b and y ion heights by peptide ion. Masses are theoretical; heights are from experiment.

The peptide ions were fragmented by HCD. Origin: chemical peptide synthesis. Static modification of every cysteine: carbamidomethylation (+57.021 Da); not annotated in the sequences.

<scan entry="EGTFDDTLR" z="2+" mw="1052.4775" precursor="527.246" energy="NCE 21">
<mzs>175.119 187.071 288.119 288.203 383.690 389.251 434.214 435.187 462.725 504.278 550.214 619.305 766.373 867.421 924.442</mzs>
<intensities>18 5 10 14 24 18 23 1 2 57 2 100 35 9 3</intensities>
<assignment>"y1" "b2" "b3" "y2" "y6^2+" "y3" "y7^2+" "b4" "y8^2+" "y4" "b5" "y5" "y6" "y7" "y8"</assignment>
</scan>

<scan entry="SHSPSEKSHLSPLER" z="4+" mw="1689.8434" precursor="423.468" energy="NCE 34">
<mzs>175.119 225.098 257.653 301.169 304.162 312.130 313.132 357.711 377.180 393.191 409.183 417.246 426.240 489.225 514.298 533.804 545.767 601.330 625.258 641.841 714.414 753.353</mzs>
<intensities>40 86 31 2 17 30 5 3 2 8 2 33 3 24 100 3 3 32 2 4 28 13</intensities>
<assignment>"y1" "b2" "y4^2+" "y5^2+" "y2" "b3" "b6^2+" "y6^2+" "b7^2+" "b11^3+" "b4" "y3" "y7^2+" "b9^2+" "y4" "y9^2+" "b10^2+" "y5" "b6" "y11^2+" "y6" "b7"</assignment>
</scan>

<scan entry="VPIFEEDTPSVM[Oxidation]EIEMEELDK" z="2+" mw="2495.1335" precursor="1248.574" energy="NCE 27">
<mzs>147.113 197.128 262.140 310.213 375.224 457.281 504.266 586.324 633.309 715.366 764.349 830.393 893.392 931.441 1006.476 1199.040 1282.554 1381.623 1565.707 1666.755 1781.782</mzs>
<intensities>8 20 12 20 12 15 18 22 15 22 15 40 18 52 10 15 20 8 100 20 15</intensities>
<assignment>"y1" "b2" "y2" "b3" "y3" "b4" "y4" "b5" "y5" "b6" "y6" "b7" "y7" "b8" "y8" "y20^2+" "y10" "y11" "y13" "y14" "y15"</assignment>
</scan>

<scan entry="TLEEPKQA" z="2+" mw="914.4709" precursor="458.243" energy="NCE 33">
<mzs>215.139 218.114 344.182 346.208 443.261 572.304 701.346 814.430</mzs>
<intensities>58 22 6 10 100 8 31 5</intensities>
<assignment>"b2" "y2" "b3" "y3" "y4" "y5" "y6" "y7"</assignment>
</scan>

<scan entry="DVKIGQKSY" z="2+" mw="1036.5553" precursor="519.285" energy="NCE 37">
<mzs>182.081 215.103 269.113 343.198 397.208 412.237 428.748 456.282 461.771 513.303 525.267 582.288 641.362 695.372 769.457 823.467 856.489</mzs>
<intensities>100 34 90 20 99 74 12 65 19 14 9 96 16 91 12 77 3</intensities>
<assignment>"y1" "b2" "y2" "b3" "y3" "y7^2+" "b8^2+" "b4" "y8^2+" "b5" "y4" "y5" "b6" "y6" "b7" "y7" "b8"</assignment>
</scan>

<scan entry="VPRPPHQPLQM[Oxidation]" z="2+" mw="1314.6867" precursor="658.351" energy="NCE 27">
<mzs>166.053 294.112 353.230 406.730 455.256 504.249 511.798 560.290 575.828 608.816 632.307 684.394 769.366 812.453 909.505 963.472 1022.589 1119.573 1150.648</mzs>
<intensities>19 13 26 15 6 73 18 2 53 16 9 31 2 100 2 21 22 2 6</intensities>
<assignment>"y1" "y2" "b3" "b7^2+" "b8^2+" "y4" "b9^2+" "y9^2+" "b10^2+" "y10^2+" "y5" "b6" "y6" "b7" "b8" "y8" "b9" "y9" "b10"</assignment>
</scan>

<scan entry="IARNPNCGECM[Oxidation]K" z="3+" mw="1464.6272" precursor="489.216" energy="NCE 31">
<mzs>147.113 185.128 228.140 276.666 294.148 320.625 333.688 341.230 400.640 413.703 454.179 455.272 506.188 552.325 583.221 640.243 641.260 660.268 666.368 676.779 800.274 914.316 1011.369 1125.412</mzs>
<intensities>12 12 8 5 17 1 23 18 11 13 36 93 15 1 19 69 44 4 56 100 44 8 2 1</intensities>
<assignment>"y1" "b2" "b4^2+" "b5^2+" "y2" "y5^2+" "b6^2+" "b3" "y6^2+" "b7^2+" "y3" "b4" "y8^2+" "b5" "y4" "y5" "y10^2+" "b11^2+" "b6" "y11^2+" "y6" "y7" "y8" "y9"</assignment>
</scan>

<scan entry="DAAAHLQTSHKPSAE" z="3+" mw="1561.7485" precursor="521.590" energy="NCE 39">
<mzs>148.060 187.071 219.098 258.108 306.130 329.146 334.672 378.188 403.182 466.204 531.277 549.283 579.289 580.794 617.812 653.331 668.336 688.849 707.347 708.355 755.368 808.395 856.416 984.474 1097.559</mzs>
<intensities>74 100 24 37 11 4 11 4 89 20 37 17 15 4 22 9 13 15 9 2 9 4 9 7 9</intensities>
<assignment>"y1" "b2" "y2" "b3" "y3" "b4" "y6^2+" "y7^2+" "y4" "b5" "y5" "y10^2+" "b6" "b11^2+" "y11^2+" "y12^2+" "y6" "y13^2+" "b7" "b14^2+" "y7" "b8" "y8" "y9" "y10"</assignment>
</scan>

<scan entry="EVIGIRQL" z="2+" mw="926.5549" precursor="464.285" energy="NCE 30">
<mzs>132.102 229.118 293.687 350.229 416.262 529.346 586.367 699.451 798.520</mzs>
<intensities>2 19 1 11 24 10 100 59 2</intensities>
<assignment>"y1" "b2" "y5^2+" "y6^2+" "y3" "y4" "y5" "y6" "y7"</assignment>
</scan>

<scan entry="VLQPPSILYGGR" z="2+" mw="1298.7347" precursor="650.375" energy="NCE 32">
<mzs>175.119 213.160 289.162 341.218 431.743 452.225 480.269 565.309 678.393 765.425 862.478 959.531 1087.589</mzs>
<intensities>5 14 5 8 14 7 78 12 4 7 28 100 8</intensities>
<assignment>"y1" "b2" "y3" "b3" "y8^2+" "y4" "y9^2+" "y5" "y6" "y7" "y8" "y9" "y10"</assignment>
</scan>

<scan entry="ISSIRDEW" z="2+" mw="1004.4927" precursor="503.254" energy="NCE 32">
<mzs>201.123 205.097 605.268 672.367 718.352 801.410 805.384 892.416</mzs>
<intensities>11 6 7 2 8 7 61 100</intensities>
<assignment>"b2" "y1" "y4" "b6" "y5" "b7" "y6" "y7"</assignment>
</scan>

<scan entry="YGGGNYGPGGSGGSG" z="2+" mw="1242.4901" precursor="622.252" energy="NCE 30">
<mzs>163.071 220.093 221.092 277.114 278.114 335.135 421.168 449.178 478.189 575.242 612.241 632.263 669.263 795.327 823.337 880.358 967.390 1024.412 1081.433</mzs>
<intensities>60 16 30 8 22 28 17 37 9 100 29 79 16 12 6 6 4 6 9</intensities>
<assignment>"y2" "y3" "b2" "y4" "b3" "b4" "y6" "b5" "y7" "y8" "b6" "y9" "b7" "y10" "b9" "b10" "b11" "b12" "b13"</assignment>
</scan>

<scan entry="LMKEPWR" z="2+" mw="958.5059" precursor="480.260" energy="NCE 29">
<mzs>175.119 245.132 358.198 361.198 373.227 423.718 458.251 502.269 587.294 715.389 846.429</mzs>
<intensities>12 8 41 1 1 25 79 14 53 100 30</intensities>
<assignment>"y1" "b2" "y5^2+" "y2" "b3" "y6^2+" "y3" "b4" "y4" "y5" "y6"</assignment>
</scan>